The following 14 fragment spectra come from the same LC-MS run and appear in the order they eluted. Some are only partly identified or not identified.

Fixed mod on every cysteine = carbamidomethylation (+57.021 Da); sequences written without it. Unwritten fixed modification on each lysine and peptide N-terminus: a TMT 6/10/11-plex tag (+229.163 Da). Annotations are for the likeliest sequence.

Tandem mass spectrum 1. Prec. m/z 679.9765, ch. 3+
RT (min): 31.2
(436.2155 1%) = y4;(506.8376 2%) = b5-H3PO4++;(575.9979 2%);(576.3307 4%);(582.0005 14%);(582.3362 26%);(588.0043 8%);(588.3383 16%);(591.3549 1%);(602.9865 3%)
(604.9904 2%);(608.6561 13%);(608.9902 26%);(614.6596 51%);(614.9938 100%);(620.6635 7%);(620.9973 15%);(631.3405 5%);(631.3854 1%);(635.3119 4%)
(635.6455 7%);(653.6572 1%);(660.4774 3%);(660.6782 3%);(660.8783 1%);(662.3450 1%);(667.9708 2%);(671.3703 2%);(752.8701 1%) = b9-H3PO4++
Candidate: ISRKS(+79.97)S(+79.97)TGS(+79.97)SSSR (doubtful, 15%); else IS(+79.97)RKSS(+79.97)TGS(+79.97)SSSR (doubtful, 10%); else ISRKS(+79.97)ST(+79.97)GS(+79.97)SSSR (doubtful, 10%); else IS(+79.97)RKSST(+79.97)GS(+79.97)SSSR (doubtful, 5%)
Observed mass: 2036.908 Da

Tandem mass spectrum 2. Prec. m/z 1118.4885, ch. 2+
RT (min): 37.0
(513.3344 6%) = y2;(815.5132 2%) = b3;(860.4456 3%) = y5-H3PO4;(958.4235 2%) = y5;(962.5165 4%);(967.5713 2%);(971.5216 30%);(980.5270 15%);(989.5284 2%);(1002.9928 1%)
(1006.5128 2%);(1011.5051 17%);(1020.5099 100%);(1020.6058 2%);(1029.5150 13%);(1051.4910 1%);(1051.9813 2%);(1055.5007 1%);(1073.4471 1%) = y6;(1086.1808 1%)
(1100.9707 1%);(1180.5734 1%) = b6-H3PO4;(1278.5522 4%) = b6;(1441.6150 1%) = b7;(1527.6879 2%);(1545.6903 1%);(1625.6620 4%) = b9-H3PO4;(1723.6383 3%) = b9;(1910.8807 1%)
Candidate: NKNS(+79.97)T(+79.97)DYS(+79.97)DHK (fairly confident, 90%)
Calculated mass: 2234.9620 Da
Intensity explained: 12%
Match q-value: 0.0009
Source protein: Major facilitator superfamily-related transporter, putative (PF3D7_0614300, C6KSY4)
Species: Plasmodium falciparum
Observed mass: 2234.962 Da
Order taken from the database: N1-N3, S4-T5, S8-D9, H10-K11

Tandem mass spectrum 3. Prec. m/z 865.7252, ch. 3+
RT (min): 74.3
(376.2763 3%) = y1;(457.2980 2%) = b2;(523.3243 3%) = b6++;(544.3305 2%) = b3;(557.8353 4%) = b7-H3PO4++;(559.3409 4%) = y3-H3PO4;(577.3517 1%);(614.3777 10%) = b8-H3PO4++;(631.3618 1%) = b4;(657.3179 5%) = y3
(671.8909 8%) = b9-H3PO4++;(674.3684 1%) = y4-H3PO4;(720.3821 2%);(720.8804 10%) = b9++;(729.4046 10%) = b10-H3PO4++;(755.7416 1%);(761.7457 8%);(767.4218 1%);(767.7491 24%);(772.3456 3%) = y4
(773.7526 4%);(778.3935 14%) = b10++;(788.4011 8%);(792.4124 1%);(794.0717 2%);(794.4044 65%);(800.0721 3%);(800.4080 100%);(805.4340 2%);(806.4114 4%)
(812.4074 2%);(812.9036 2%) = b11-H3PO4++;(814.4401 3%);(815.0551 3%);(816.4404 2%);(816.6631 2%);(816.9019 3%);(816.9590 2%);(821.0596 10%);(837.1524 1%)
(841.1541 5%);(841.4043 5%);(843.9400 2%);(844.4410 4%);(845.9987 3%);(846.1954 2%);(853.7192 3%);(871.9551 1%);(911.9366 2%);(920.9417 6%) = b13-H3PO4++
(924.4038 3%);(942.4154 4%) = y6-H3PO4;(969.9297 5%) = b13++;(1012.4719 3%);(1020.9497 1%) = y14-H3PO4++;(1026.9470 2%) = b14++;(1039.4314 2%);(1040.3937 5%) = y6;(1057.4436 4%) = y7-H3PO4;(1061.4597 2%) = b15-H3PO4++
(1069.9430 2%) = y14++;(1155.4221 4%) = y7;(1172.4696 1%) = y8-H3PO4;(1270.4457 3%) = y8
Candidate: NISSGKS(+79.97)IDDS(+79.97)TDNS(+79.97)K (leaning, 80%); else NISSGKS(+79.97)IDDST(+79.97)DNS(+79.97)K (doubtful, 20%)
Source protein: Major facilitator superfamily-related transporter, putative (PF3D7_0614300, C6KSY4)
Species: Plasmodium falciparum
Observed mass: 2594.154 Da

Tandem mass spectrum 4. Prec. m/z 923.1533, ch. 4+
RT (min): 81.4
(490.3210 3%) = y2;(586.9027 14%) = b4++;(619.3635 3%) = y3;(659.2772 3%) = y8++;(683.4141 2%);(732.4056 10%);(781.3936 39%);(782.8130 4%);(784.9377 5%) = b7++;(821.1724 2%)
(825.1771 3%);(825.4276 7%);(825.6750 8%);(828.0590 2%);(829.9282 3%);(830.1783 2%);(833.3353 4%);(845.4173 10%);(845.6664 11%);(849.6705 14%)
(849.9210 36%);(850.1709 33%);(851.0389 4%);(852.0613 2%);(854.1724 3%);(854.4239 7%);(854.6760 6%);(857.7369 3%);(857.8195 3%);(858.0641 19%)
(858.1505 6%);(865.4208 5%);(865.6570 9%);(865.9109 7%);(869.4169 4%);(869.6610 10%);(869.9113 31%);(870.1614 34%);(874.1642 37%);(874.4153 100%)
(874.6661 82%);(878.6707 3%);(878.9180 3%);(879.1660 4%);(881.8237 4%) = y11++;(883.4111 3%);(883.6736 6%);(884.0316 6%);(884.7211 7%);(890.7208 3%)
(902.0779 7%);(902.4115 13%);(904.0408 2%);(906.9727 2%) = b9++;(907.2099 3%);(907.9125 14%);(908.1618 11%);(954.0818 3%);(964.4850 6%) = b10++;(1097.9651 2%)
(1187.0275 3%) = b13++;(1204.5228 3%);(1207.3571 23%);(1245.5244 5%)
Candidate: KIKDS(+79.97)NDEDDS(+79.97)YDHS(+79.97)S(+79.97)INENK (tentative, 45%); else KIKDS(+79.97)NDEDDSY(+79.97)DHS(+79.97)S(+79.97)INENK (doubtful, 10%)
Observed mass: 3688.584 Da

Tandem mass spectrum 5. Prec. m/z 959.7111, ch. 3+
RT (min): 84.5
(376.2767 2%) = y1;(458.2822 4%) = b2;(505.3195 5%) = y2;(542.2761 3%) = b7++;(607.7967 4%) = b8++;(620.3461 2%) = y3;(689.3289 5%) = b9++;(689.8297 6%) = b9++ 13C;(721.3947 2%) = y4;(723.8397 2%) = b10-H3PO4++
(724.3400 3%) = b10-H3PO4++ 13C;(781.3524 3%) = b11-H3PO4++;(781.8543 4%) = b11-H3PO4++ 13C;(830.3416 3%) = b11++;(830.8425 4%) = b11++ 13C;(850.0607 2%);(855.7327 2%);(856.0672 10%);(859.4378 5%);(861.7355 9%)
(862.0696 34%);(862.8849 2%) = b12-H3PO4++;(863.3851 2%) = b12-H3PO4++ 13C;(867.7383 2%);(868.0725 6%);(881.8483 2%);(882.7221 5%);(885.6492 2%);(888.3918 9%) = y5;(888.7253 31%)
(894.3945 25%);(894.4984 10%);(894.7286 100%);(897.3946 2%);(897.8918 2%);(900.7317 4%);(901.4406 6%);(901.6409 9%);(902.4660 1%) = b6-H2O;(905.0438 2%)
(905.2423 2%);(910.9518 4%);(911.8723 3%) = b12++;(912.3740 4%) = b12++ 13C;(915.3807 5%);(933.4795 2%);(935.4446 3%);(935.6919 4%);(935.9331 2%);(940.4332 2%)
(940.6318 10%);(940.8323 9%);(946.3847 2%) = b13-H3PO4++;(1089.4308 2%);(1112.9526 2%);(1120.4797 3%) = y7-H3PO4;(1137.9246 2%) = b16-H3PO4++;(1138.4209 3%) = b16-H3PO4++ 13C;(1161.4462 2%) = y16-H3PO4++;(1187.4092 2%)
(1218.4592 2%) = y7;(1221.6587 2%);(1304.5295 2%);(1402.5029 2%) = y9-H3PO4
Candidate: IDHSTHYMYS(+79.97)DYS(+79.97)S(+79.97)TDEK (fairly confident, 95%)
Calculated mass: 2876.1096 Da
Intensity explained: 22%
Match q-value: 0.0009
Source protein: High mobility group protein B3, putative (PF3D7_1205800, Q8I5Y7)
Species: Plasmodium falciparum
Observed mass: 2876.111 Da
Order taken from the database: I1-D2, H3-Y7, S10-D11

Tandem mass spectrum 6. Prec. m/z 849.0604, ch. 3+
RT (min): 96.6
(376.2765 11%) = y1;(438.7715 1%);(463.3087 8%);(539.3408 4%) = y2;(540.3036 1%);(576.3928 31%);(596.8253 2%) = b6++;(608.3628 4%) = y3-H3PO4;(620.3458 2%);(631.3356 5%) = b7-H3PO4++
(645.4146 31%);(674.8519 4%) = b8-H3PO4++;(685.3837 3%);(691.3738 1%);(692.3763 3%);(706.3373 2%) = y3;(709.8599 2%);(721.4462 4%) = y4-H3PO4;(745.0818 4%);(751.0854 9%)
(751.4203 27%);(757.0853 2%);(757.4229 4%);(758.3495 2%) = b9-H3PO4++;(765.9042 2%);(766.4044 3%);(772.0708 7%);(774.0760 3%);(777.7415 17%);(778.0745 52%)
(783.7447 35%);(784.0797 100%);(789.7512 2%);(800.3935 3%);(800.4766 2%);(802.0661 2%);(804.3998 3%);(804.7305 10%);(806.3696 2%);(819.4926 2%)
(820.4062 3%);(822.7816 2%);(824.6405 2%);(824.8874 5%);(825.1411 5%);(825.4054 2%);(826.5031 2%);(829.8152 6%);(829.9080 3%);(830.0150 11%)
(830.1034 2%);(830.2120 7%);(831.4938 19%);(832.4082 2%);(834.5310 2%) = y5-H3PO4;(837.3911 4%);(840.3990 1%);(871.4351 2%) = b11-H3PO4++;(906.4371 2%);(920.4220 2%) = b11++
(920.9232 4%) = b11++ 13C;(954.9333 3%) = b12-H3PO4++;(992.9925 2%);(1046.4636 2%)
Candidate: CETTKNS(+79.97)SS(+79.97)LLS(+79.97)YK (leaning, 70%); else CETTKNS(+79.97)S(+79.97)SLLS(+79.97)YK (doubtful, 5%); else CETTKNSS(+79.97)S(+79.97)LLS(+79.97)YK (doubtful, 5%)
Source protein: Protein kinase 2 (PF3D7_1238900, Q8I534)
Species: Plasmodium falciparum
Observed mass: 2544.159 Da

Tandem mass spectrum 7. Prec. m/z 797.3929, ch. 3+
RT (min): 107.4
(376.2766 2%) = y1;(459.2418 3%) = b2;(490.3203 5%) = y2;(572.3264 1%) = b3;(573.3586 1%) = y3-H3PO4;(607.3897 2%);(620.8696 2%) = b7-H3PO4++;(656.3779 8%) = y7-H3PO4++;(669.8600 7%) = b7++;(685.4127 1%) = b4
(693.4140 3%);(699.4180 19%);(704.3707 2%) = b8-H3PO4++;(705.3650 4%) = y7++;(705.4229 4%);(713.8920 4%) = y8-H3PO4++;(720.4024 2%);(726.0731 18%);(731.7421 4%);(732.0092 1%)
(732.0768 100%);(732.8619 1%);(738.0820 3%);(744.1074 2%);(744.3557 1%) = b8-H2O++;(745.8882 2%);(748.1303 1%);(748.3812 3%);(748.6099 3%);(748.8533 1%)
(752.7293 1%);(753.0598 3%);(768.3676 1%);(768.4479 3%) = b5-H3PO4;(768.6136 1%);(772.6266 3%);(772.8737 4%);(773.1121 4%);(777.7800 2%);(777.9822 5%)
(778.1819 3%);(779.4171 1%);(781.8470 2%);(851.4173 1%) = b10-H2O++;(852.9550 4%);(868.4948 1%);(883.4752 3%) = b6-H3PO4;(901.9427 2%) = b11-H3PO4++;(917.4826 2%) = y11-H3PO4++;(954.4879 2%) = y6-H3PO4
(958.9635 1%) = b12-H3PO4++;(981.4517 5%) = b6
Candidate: NDILT(+79.97)DKS(+79.97)TLT(+79.97)NK (tentative, 55%); else NDILT(+79.97)DKS(+79.97)T(+79.97)LTNK (doubtful, 35%); else NDILT(+79.97)DKST(+79.97)LT(+79.97)NK (doubtful, 5%)
Source protein: Uncharacterized protein (PF3D7_1315300, Q8IEG2)
Species: Plasmodium falciparum
Observed mass: 2389.157 Da

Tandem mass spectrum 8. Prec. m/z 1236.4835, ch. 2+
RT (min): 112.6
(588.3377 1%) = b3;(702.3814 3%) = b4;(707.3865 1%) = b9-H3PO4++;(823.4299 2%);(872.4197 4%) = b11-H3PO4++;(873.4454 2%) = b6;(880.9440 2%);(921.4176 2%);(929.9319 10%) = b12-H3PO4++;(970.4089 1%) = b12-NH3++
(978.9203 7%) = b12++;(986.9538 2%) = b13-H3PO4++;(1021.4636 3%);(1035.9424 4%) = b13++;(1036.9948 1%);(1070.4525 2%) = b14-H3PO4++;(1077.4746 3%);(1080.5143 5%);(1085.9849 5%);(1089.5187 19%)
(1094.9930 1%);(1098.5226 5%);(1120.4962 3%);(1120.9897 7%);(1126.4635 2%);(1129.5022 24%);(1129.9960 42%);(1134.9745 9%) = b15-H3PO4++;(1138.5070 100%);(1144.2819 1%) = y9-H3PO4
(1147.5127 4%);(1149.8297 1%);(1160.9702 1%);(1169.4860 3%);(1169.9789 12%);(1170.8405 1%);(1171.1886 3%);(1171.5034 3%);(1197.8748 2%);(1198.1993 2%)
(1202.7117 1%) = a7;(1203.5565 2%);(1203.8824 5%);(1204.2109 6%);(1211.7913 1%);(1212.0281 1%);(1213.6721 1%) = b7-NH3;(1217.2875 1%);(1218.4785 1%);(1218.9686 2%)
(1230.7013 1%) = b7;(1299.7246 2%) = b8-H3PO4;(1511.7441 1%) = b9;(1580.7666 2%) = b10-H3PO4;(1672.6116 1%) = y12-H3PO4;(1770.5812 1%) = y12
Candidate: MNLNGNKS(+79.97)NS(+79.97)YDNS(+79.97)ES (confident, 98%)
Calculated mass: 2470.9520 Da
Intensity explained: 18%
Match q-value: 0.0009
Source protein: AP2 domain transcription factor AP2-EXP (PF3D7_1466400, Q8IKH2)
Species: Plasmodium falciparum
Observed mass: 2470.952 Da
Order taken from the database: M1-L3, G5-N6, S8-N9, S10-D12, S14-S16

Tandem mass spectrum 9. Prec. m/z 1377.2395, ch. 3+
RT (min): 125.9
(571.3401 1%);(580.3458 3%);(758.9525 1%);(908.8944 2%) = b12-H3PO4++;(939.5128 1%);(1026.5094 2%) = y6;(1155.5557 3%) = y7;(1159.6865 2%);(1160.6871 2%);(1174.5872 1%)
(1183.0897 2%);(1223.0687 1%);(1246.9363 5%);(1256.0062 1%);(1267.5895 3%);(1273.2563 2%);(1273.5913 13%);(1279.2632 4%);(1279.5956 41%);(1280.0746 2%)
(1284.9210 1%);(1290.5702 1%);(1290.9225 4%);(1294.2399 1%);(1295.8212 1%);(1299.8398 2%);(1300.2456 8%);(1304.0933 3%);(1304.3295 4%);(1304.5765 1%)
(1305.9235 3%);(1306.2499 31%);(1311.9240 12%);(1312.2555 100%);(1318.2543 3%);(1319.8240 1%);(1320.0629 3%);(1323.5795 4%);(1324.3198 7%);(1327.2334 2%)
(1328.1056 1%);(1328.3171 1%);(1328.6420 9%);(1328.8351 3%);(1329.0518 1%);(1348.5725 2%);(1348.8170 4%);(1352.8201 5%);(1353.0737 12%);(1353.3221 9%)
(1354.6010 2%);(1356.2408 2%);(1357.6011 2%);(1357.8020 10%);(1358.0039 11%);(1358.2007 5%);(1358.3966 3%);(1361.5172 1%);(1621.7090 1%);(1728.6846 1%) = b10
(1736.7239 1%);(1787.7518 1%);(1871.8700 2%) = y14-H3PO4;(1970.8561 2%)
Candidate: DNGKYS(+79.97)NS(+79.97)EDADM(+15.99)VGYES(+79.97)ANIEFEMNEK (tentative, 45%); else DNGKY(+79.97)S(+79.97)NSEDADM(+15.99)VGYES(+79.97)ANIEFEMNEK (doubtful, 5%); else DNGKY(+79.97)SNS(+79.97)EDADM(+15.99)VGYES(+79.97)ANIEFEMNEK (doubtful, 5%)
Observed mass: 4128.697 Da

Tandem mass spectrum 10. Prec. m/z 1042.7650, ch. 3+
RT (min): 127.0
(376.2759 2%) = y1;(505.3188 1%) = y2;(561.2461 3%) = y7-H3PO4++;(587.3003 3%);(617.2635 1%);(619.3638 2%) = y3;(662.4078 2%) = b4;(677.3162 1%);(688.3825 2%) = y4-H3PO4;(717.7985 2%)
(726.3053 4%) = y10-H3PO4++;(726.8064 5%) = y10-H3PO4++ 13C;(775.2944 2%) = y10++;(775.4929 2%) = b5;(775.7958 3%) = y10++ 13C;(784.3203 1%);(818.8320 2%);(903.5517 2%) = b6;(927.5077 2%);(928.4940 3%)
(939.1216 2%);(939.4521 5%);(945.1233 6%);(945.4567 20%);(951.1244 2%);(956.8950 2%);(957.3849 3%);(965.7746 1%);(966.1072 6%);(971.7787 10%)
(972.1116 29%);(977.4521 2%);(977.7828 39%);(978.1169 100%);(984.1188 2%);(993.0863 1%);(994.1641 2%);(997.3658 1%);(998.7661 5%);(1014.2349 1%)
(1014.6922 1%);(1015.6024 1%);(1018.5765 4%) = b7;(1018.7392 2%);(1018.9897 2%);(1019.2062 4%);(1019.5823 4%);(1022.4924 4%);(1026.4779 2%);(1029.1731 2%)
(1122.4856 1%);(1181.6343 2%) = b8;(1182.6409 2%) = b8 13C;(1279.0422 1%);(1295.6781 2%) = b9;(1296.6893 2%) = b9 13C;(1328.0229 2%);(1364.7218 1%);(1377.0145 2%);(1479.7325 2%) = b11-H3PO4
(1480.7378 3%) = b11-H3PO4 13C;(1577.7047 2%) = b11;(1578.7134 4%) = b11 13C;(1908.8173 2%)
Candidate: VYGILQDYNS(+79.97)DSNES(+79.97)EHS(+79.97)NEK (leaning, 75%); else VYGILQDYNS(+79.97)DS(+79.97)NESEHS(+79.97)NEK (doubtful, 10%)
Source protein: Peptidyl-prolyl cis-trans isomerase (PF3D7_0930600.1, Q8I2K8)
Species: Plasmodium falciparum
Observed mass: 3125.273 Da

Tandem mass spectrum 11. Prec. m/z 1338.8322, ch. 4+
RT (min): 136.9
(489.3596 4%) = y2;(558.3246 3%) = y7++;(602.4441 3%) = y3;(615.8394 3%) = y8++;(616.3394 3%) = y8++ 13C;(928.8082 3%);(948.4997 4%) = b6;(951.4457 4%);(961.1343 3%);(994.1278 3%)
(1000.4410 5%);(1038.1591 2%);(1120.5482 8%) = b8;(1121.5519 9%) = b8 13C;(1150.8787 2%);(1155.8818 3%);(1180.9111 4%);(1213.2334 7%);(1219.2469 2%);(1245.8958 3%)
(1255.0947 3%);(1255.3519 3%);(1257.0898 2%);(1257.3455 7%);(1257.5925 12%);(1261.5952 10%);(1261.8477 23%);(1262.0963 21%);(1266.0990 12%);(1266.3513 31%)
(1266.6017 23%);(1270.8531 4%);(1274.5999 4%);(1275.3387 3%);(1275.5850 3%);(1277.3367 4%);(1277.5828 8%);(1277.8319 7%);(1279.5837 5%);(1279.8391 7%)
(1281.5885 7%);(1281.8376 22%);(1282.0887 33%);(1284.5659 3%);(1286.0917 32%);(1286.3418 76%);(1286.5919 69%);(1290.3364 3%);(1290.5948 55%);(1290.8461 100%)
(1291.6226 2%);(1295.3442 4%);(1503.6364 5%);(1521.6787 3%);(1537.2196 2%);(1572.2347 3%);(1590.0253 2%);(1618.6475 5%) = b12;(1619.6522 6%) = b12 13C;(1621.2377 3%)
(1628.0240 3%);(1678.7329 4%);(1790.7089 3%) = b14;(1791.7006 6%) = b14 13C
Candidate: INTFNEGDTS(+79.97)DDGDNQINDINKLS(+79.97)DNNES(+79.97)EDDDFNHLIK (tentative, 55%); else INTFNEGDT(+79.97)SDDGDNQINDINKLS(+79.97)DNNES(+79.97)EDDDFNHLIK (doubtful, 25%)
Observed mass: 5351.300 Da

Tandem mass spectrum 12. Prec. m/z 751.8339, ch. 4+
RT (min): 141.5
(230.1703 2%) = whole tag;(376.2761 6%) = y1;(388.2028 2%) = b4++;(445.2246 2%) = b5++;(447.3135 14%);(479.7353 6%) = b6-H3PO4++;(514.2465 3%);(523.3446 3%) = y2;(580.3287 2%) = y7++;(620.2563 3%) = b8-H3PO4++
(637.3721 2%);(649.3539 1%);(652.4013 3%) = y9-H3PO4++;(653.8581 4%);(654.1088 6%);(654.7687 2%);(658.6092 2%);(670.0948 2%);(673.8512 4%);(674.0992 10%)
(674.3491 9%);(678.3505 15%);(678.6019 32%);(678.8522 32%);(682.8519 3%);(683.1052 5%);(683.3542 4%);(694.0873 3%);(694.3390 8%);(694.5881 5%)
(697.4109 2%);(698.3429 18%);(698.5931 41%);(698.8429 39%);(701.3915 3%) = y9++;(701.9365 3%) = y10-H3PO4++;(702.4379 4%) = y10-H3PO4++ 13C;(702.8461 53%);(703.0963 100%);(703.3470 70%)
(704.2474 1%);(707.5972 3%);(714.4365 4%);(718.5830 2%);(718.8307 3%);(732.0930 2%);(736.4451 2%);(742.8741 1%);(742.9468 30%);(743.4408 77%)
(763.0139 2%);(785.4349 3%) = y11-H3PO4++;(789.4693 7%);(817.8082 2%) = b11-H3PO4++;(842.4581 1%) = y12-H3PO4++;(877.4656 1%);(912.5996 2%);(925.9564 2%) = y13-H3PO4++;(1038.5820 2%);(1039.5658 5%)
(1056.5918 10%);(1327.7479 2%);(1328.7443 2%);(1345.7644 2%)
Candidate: MREENS(+79.97)S(+79.97)NS(+79.97)VEIIRLS(+79.97)SFK (tentative, 45%); else MREENS(+79.97)S(+79.97)NS(+79.97)VEIIRLSS(+79.97)FK (tentative, 40%)
Source protein: Uncharacterized protein (PF3D7_1312800, Q8IEJ4)
Species: Plasmodium falciparum
Observed mass: 3003.306 Da

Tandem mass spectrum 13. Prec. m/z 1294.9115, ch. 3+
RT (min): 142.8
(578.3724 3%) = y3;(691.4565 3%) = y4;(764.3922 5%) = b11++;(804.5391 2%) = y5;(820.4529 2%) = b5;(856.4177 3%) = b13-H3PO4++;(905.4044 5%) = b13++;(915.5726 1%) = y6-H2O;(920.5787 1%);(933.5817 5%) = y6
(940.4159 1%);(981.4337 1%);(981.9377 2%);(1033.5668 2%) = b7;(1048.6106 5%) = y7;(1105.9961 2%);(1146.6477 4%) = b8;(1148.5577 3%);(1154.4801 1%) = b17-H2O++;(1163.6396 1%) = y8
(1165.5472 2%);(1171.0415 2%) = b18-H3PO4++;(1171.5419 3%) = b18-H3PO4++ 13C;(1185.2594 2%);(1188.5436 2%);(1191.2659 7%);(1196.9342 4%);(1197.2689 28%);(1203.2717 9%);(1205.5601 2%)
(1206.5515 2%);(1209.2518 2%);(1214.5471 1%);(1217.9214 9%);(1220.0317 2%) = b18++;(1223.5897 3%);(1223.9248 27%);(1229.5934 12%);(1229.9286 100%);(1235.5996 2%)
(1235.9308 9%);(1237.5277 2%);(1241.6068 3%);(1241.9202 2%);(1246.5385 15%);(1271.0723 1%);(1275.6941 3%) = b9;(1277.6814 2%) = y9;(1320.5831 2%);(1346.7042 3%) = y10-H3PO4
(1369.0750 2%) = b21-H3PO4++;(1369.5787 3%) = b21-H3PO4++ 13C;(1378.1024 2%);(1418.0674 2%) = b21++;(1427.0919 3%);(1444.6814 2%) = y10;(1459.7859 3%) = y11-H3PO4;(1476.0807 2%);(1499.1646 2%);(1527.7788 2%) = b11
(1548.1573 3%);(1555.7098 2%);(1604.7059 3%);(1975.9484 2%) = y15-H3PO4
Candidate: HNPLENVIEHDS(+79.97)DS(+79.97)TTFLS(+79.97)NDDEIITTK (tentative, 45%); else HNPLENVIEHDS(+79.97)DST(+79.97)TFLS(+79.97)NDDEIITTK (doubtful, 30%); else HNPLENVIEHDS(+79.97)DSTT(+79.97)FLS(+79.97)NDDEIITTK (doubtful, 25%)
Source protein: tRNA (guanine(26)-N(2))-dimethyltransferase (PF3D7_1319300, Q8IEC3)
Species: Plasmodium falciparum
Observed mass: 3881.713 Da

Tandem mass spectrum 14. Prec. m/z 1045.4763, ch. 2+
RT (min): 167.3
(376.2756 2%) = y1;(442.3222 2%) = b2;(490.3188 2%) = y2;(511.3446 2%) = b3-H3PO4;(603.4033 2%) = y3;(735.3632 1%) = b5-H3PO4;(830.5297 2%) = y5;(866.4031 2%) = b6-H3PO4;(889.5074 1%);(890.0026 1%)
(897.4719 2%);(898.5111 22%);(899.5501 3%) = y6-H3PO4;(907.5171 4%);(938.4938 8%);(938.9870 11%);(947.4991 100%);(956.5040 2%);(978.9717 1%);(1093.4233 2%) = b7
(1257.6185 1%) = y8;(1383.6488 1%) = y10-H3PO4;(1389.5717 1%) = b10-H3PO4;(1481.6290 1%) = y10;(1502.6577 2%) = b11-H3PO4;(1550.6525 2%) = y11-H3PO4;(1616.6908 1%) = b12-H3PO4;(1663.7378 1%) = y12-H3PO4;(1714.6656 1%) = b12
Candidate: VLS(+79.97)GS(+79.97)MES(+79.97)NLLNK (confident, 99%)
Calculated mass: 2088.9375 Da
Intensity explained: 17%
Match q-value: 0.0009
Source protein: Uncharacterized protein (PF3D7_1464500, Q8IKJ2)
Species: Plasmodium falciparum
Observed mass: 2088.938 Da
Order taken from the database: V1-L2, G4-S5, M6-E7, N9-L10

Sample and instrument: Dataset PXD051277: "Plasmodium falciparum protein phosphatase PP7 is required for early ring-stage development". Derived from Plasmodium falciparum 3D7. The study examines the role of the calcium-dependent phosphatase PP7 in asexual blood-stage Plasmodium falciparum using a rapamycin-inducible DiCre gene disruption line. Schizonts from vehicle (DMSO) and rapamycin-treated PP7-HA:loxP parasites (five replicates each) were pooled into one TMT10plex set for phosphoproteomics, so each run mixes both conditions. Saponin-lysed schizont pellets, urea lysis, LysC/trypsin digestion, TMT10plex labelling and pooling, SMOAC (TiO2 then Fe-NTA) phosphopeptide enrichment, basic reversed-phase fractionation; Orbitrap Eclipse with HCD MS2 or SPS-MS3 acquisition. Experimental condition: strain: 3D7 DiCre PP7-HA:loxP; material: schizonts (saponin-lysed parasite pellet); medium: RPMI 1640 with Albumax II in human erythrocytes; extract: SMOAC phosphopeptide enrichment, basic reversed-phase fractionation; tmt channels: vehicle (DMSO) vs rapamycin-induced PP7 disruption, 5 each; fraction: fraction 4. The peptides come from proteins digested with trypsin. The spectra come from Orbitrap Eclipse, and fragmentation was by CID.